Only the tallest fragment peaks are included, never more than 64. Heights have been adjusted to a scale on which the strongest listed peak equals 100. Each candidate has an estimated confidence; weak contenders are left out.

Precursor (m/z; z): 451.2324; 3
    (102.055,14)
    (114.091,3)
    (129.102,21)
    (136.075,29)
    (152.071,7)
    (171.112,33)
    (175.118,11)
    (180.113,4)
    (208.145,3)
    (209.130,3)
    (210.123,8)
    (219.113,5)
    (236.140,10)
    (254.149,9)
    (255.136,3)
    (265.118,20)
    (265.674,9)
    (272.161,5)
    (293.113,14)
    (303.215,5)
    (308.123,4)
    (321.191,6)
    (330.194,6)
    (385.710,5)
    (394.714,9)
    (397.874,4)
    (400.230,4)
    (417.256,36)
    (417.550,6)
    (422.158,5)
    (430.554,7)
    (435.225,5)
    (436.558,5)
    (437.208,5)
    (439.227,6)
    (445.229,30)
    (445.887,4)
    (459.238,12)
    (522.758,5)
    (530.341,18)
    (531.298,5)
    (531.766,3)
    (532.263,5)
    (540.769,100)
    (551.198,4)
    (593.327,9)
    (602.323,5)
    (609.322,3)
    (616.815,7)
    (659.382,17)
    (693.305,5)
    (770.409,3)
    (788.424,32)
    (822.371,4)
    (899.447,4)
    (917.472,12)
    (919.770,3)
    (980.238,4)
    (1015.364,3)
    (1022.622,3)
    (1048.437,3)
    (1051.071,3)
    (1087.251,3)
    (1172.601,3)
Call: (+42.01)-TKYEEEINKR [high]
Theoretical neutral mass: 1350.6779 Da
Bonds covered: 8 of 9
Protein match: Keratin, type II cytoskeletal 4 (KRT4, P19013)
Location: 225-234
Precursor neutral mass: 1350.675 Da
Assignments:
540.769	y8²⁺
417.256	y3
788.424	y6
445.229	prec-H2O³⁺
136.075	Imm-Y
265.118	internal-YE-CO
530.341	y4
659.382	y5
102.055	Imm-E
293.113	internal-YE
917.472	y7
459.238	y7²⁺
175.118	y1
254.149	b2-H2O
394.714	y6²⁺
265.674	y4²⁺
321.191	y5-H2O²⁺
330.194	y5²⁺
272.161	b2
532.263	y8-NH3²⁺
303.215	y2
385.710	y6-H2O²⁺
422.158	internal-YEE
435.225	b3
693.305	b5
400.230	y3-NH3
551.198	internal-YEEE
899.447	y7-H2O
209.130	y3²⁺
255.136	b2-NH3
531.766	y8-H2O²⁺
770.409	y6-H2O

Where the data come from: Derived from Homo sapiens. Digestion enzyme: trypsin. Fragmentation method: HCD.